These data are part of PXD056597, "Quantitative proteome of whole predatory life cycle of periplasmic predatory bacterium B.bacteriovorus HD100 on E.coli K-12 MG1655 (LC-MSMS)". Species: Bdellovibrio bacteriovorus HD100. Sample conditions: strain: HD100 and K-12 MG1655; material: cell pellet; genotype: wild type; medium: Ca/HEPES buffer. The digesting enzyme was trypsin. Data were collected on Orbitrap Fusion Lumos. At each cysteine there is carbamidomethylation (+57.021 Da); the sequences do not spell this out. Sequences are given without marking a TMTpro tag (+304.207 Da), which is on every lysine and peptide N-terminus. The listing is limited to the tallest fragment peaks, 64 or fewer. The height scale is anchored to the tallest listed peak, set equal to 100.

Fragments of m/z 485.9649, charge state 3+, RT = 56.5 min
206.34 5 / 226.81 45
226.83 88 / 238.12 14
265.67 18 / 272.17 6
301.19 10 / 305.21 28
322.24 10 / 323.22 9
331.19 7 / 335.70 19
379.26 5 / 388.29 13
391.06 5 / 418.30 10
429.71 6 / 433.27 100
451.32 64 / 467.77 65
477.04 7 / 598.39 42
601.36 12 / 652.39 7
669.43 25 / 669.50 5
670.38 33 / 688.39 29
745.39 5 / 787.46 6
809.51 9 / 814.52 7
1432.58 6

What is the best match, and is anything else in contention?
QPASVAFK
Confidence: 99%

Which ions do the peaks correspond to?
m/z 305.21: whole tag
m/z 433.27: b1
m/z 451.32: y1
m/z 598.39: y2
m/z 601.36: b3
m/z 652.39: y3-NH3
m/z 669.43: y3
m/z 670.38: b4-H2O
m/z 688.39: b4
m/z 787.46: b5

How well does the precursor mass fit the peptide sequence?
The m/z should be 485.9654 in theory, so the error is -0.9 ppm.

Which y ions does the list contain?
y1, y2 and y3.